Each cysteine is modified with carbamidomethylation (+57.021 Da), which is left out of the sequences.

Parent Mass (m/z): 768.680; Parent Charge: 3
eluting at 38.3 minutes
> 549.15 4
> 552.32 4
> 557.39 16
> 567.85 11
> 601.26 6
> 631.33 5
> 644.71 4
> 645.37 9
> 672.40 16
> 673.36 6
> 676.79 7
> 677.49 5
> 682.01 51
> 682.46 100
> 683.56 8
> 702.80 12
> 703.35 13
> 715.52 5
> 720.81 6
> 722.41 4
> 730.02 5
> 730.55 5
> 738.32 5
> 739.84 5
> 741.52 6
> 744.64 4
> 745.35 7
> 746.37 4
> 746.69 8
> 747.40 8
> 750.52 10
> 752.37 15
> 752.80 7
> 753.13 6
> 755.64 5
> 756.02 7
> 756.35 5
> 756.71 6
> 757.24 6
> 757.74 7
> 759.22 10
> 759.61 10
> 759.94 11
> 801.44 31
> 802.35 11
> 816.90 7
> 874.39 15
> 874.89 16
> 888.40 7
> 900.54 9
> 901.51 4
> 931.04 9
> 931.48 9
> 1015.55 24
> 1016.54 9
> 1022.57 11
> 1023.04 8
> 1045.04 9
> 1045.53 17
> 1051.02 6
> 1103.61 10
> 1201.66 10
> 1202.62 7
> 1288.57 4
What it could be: {"SKPGCSM(+15.99)PEIWDVEDPANAGK": "85%", "something else": "15%"}
PTMs: oxidation on M7
Monoisotopic mass: 2303.0198 Da
Share of listed intensity explained: 35%
Bonds covered: 9 of 20
Protein match: Protein C-mannosyl-transferase DPY19L1 (DPY19L1, Q2PZI1)
Position in protein: 623-643
Taxon: Homo sapiens
Observed mass: 2303.018 Da
Residues the ladder does not order: S1-K2, P3-P8, E9-I10, P16-A19, G20-K21
Annotated peaks: {"557.39": "y(6)", "672.40": "y(7)", "801.44": "y(8)", "900.54": "y(9)", "1201.66": "y(11)", "601.26": "y(11)²⁺", "722.41": "y(13)²⁺", "1045.04": "y(19)²⁺", "1103.61": "b(10)", "552.32": "b(10)²⁺", "645.37": "b(11)²⁺", "702.80": "b(12)²⁺", "752.37": "b(13)²⁺", "816.90": "b(14)²⁺", "874.39": "b(15)²⁺", "1051.02": "b(19)²⁺", "747.40": "b(7)-NH3", "1015.55": "y(10) or b(18)²⁺", "673.36": "y(7) 13C", "802.35": "y(8) 13C", "901.51": "y(9) 13C", "1202.62": "y(11) 13C"}

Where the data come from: Species sampled: Homo sapiens. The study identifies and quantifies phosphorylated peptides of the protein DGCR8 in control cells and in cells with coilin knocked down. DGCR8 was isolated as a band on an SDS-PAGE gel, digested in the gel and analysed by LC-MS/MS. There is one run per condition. SDS-PAGE band of DGCR8 excised, reduced with DTT, alkylated with iodoacetamide, in-gel trypsin digested; nanoLC C18 90 min gradient; Orbitrap Fusion positive mode DDA, Orbitrap MS1, ion trap CID MS/MS. Sample details: material: DGCR8 protein gel band; genotype: control; extract: in-gel tryptic digest. Digestion was done with trypsin. Data were collected with CID fragmentation on Orbitrap Fusion. Fragments were measured at unit resolution, so match them within 0.5 m/z.